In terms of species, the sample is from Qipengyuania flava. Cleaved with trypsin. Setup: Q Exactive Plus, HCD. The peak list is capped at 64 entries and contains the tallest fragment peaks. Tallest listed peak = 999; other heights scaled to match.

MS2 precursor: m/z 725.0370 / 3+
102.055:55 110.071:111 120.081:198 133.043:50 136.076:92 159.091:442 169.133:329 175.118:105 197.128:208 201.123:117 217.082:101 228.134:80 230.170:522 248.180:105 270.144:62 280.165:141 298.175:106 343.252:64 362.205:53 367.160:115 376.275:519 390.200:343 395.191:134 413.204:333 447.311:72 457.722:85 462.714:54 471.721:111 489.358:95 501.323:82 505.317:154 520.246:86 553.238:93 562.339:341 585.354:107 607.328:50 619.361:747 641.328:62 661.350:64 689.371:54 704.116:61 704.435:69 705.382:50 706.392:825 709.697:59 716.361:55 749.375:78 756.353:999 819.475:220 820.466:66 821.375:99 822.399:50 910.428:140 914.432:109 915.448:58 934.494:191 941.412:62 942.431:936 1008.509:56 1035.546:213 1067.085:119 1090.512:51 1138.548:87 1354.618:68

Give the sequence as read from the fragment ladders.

Precursor m/z 725.0370 at 3+ works out to 2172.089 Da neutral mass.

The y ladder begins at 19.018 (water plus a proton) and is read from the C-terminus:
y1 376.275: +357.257 = K(+229.16)
y2 505.317: +129.042 = E
y3 562.339: +57.022 = G
y4 619.361: +57.022 = G
y5 706.392: +87.031 = S
y6 819.475: +113.083 = L/I
y7 934.494: +115.019 = D
y8 1035.546: +101.052 = T
The gap from the last y ion to the whole peptide (MH+) is 1137.55, which corresponds to an unassigned stretch

For the b series, read from the N-terminus and start from a proton (1.007):
b1 390.200: +389.193 = C(+57.02) with the terminal +229.16
b 641.328: +251.128 = an unassigned stretch
b 756.353: +115.025 = D
b 942.431: +186.078 = W
b 1138.548: +196.117 = a gap that may be P + V (this step gives no order)
b 1354.618: +216.070 = a gap that may be D + T, or E + S (this step gives no order)

From these steps alone: (+229.16)-C(+57.02)<251.128>DW<196.117>TDLSGGEK(+229.16). Mass does not tell L from I, so L stands for either.

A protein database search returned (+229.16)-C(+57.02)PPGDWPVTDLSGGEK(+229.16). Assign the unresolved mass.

PPG accounts for the 251.128 gap (calc. 251.127).
PV accounts for the 196.117 gap (calc. 196.121).
Whole peptide: calculated 2172.093 Da, measured 2172.089.

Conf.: 0.99
What each peak is: 102.06 = imm(E), 133.04 = imm(C(cam)), 159.09 = imm(W), 169.13 = int PV-CO, 197.13 = int PV, 201.12 = int VT, 217.08 = int TD, 230.17 = intact tag, 280.17 = int PVT-H2O, 298.18 = int PVT, 362.21 = a1, 367.16 = int PPGD, 376.28 = y1, 390.20 = b1, 413.20 = int PVTD, 505.32 = y2, 553.24 = int PPGDW, 562.34 = y3, 607.33 = y10-H2O^2+, 619.36 = y4, 641.33 = b4, 689.37 = y5-NH3, 706.39 = y5, 756.35 = b5, 819.48 = y6, 914.43 = a6, 934.49 = y7, 942.43 = b6, 1035.55 = y8, 1138.55 = b8, 1354.62 = b10